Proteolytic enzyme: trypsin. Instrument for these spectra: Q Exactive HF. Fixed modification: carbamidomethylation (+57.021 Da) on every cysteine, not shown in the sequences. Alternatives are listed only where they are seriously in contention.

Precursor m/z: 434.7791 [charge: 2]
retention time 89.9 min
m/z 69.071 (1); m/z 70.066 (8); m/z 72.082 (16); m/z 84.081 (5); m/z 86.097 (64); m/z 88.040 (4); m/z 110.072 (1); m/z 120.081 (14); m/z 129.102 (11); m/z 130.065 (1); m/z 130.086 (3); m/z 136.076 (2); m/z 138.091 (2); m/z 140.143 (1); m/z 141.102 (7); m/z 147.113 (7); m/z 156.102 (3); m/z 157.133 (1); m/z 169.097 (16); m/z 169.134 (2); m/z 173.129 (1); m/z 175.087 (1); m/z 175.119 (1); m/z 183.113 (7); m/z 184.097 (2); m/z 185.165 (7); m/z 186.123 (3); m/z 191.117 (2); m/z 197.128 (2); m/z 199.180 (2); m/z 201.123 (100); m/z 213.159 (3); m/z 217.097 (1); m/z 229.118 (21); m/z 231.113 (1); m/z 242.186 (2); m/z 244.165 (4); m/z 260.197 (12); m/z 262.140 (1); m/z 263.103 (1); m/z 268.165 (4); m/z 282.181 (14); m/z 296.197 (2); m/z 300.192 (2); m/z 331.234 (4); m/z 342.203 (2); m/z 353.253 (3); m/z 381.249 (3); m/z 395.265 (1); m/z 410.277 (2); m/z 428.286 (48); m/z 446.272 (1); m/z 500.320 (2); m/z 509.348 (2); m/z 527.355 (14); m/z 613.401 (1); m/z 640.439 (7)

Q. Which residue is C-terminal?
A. Lysine, K.

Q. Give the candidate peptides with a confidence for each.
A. DLIVPALK
Match probability: 99%
Close rivals: n/a

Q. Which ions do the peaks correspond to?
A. 70.066 -> imm. P, 72.082 -> imm. V, 84.081 -> imm. K-NH3, 86.097 -> imm. L/I, 88.040 -> a1, 129.102 -> y1-H2O, 130.086 -> y1-NH3, 141.102 -> int PA-CO, 147.113 -> y1, 169.097 -> int PA, 169.134 -> int VP-CO, 185.165 -> int IV-CO, 197.128 -> int VP, 201.123 -> a2, 213.159 -> int IV, 229.118 -> b2, 242.186 -> y2-H2O, 260.197 -> y2, 268.165 -> int VPA, 282.181 -> int PAL, 331.234 -> y3, 342.203 -> b3, 381.249 -> int IVPA, 410.277 -> y4-H2O, 428.286 -> y4, 527.355 -> y5, 640.439 -> y6

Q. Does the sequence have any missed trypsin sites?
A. None.